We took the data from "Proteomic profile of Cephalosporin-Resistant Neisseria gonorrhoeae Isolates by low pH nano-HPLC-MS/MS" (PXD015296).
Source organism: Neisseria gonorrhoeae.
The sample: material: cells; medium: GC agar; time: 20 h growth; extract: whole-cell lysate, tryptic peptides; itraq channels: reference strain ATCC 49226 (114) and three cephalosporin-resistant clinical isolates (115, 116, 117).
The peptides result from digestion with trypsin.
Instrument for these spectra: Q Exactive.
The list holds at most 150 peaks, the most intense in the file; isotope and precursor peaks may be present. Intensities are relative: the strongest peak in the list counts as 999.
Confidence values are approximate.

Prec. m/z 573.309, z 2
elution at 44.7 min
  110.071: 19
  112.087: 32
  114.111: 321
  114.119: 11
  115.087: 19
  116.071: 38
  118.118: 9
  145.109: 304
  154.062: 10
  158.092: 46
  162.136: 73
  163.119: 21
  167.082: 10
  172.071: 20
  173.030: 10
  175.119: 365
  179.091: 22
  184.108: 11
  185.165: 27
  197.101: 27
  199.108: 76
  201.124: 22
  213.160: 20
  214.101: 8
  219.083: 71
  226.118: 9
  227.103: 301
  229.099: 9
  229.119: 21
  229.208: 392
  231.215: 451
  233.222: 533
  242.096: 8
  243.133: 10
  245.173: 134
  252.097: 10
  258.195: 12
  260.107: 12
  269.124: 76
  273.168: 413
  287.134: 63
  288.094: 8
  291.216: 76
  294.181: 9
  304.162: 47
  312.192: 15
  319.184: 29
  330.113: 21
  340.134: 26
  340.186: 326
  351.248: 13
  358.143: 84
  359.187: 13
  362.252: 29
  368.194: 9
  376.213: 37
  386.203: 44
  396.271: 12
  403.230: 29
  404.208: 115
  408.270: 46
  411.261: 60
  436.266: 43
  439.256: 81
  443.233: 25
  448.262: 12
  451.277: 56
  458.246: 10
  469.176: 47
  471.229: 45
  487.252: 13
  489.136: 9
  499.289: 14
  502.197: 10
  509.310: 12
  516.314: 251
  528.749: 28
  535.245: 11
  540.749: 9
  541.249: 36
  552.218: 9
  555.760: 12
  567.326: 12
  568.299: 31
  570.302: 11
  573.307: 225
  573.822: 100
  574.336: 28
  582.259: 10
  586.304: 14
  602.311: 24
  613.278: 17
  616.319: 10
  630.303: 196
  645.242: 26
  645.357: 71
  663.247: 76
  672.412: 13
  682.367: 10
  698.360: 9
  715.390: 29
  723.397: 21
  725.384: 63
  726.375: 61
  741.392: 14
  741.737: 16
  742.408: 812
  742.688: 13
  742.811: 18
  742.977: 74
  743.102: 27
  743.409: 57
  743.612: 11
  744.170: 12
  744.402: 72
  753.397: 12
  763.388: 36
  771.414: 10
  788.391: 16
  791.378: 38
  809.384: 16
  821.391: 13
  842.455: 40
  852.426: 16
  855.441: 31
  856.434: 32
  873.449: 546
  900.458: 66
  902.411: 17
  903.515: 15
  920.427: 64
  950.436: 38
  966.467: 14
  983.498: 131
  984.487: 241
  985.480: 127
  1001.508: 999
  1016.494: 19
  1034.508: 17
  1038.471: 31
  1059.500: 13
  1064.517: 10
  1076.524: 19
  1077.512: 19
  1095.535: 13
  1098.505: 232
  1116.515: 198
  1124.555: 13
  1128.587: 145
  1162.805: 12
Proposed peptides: {"(+144.10)-QMPELVER": 0.99}
Mods: an iTRAQ 4-plex tag on the N-terminus; Calculated monoisotopic mass: 1144.6032 Da; Bond coverage: 7 of 7; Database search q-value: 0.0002; From protein: DNA gyrase subunit B (gyrB, Q5F5Z6); Protein positions: 520-527; Organism: Neisseria gonorrhoeae; Precursor neutral mass: 1144.603 Da; Order not fixed by the main ion series: none
Explained peaks: 742.408 -> y6; 873.449 -> y7; 273.168 -> b1; 175.119 -> y1; 340.186 -> internal PEL; 114.111 -> tag reporter; 145.109 -> tag ion; 516.314 -> y4; 573.307 -> precursor++; 630.303 -> b4; 245.173 -> a1; 404.208 -> b2; 358.143 -> internal MPE; 439.256 -> internal PELV; 645.357 -> y5; 287.134 -> y2-NH3; 304.162 -> y2; 158.092 -> y1-NH3; 471.229 -> internal MPEL; 842.455 -> b6; 376.213 -> a2; 112.087 -> imm. R-NH3; 855.441 -> y7-H2O; 568.299 -> internal PELVE; 403.230 -> y3; 340.134 -> internal MPE-H2O; 602.311 -> a4; 613.278 -> b4-NH3; 499.289 -> y4-NH3; 114.119 -> tag reporter